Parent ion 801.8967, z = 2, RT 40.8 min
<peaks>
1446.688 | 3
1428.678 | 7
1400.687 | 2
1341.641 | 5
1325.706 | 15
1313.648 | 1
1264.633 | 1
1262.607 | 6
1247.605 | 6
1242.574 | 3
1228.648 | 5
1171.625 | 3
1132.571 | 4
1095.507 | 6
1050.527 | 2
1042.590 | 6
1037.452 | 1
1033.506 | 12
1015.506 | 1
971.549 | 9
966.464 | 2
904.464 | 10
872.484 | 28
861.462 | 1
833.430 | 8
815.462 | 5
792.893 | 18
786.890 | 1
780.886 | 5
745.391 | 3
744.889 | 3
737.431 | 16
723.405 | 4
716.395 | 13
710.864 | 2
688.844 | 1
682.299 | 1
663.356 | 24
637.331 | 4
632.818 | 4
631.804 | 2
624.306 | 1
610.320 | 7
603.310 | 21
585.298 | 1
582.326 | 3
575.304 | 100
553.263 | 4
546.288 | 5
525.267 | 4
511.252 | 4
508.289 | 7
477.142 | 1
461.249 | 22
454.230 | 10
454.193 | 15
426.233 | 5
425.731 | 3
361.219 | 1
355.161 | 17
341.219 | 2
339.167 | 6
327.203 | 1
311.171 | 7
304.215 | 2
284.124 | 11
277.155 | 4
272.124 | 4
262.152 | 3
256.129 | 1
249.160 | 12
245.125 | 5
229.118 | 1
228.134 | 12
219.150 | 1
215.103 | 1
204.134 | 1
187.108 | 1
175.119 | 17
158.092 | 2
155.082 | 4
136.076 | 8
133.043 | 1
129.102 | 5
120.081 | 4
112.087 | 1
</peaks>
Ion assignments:
575.304,y10 2+
461.249,y8 2+
792.893,parent-H2O 2+
175.119,y1
454.193,b5
228.134,internal-AGV
1033.506,y9-NH3
904.464,y8-NH3
833.430,y7-NH3
508.289,y4
311.171,a4
1428.678,b14
1247.605,y11-NH3
339.167,b4
1095.507,b11
245.125,y2-NH3
1341.641,b13
632.818,y11 2+
272.124,internal-GVD
120.081,F immonium
553.263,b6
525.267,a6
155.082,a2
637.331,y5
1132.571,y10-NH3
1242.574,b12
262.152,y2
425.731,y7 2+
1050.527,y9
710.864,y13 2+
966.464,b10
158.092,y1-NH3
1400.687,a14
624.306,y11-NH3 2+
682.299,b7
1313.648,a13
361.219,y3
229.118,internal-VE
187.108,internal-VS
215.103,internal-VD
112.087,R-NH3 immonium
1264.633,y11
Best candidate: (pyro)-QAGVDVEAGREFVSR 99%
Mods: cyclisation to pyroglutamate on the N-terminus
Chemical formula: C68H107N21O24
Calculated mass: 1601.7798 Da
Error: -0.6 ppm
Bonds covered: 11 of 14
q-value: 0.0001
Species: Synechocystis sp.
Neutral mass: 1601.779 Da
Order not shown by the fragments: Q1-A2, G3-V4, G9-R10

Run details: Derived from Synechocystis sp. PCC 6803 substr. GT-I. Sample details: strain: PCC 6803 substrain GT-I; material: cells; medium: BG-11; setting: turbidostat photobioreactor, artificial day-night light regime, 7% CO2. Digested with trypsin. MS/MS on Q Exactive HF, fragmentation by HCD.